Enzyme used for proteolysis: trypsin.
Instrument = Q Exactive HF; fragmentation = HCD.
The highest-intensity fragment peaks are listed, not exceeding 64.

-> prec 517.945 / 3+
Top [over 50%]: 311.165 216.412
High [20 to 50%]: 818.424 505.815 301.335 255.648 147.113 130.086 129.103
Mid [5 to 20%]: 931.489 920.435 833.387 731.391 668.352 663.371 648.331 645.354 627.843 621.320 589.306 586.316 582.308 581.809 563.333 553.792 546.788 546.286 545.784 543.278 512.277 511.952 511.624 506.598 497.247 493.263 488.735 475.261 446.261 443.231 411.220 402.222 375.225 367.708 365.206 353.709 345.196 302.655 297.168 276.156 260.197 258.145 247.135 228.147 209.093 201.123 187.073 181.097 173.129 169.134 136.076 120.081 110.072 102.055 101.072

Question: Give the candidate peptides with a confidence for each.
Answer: ARHQQLSGDLAVEK
ID confidence: confident

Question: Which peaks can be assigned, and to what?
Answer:
311.165,b5^2+
129.103,y1-H2O
818.424,y8
147.113,y1
130.086,y1-NH3
497.247,b9^2+
493.263,b4
110.072,Imm-H
258.145,y2-H2O
621.320,b5
276.156,y2
101.072,Imm-Q
731.391,y7
512.277,precursor-NH3^3+
365.206,b3
553.792,b10^2+
446.261,y4
375.225,y3
247.135,b4^2+
102.055,Imm-E
411.220,b7^2+
589.306,b11^2+
228.147,b2
173.129,int(LS-CO)
201.123,int(LS)
302.655,b5-NH3^2+
488.735,b9-NH3^2+
402.222,b7-H2O^2+
367.708,b6^2+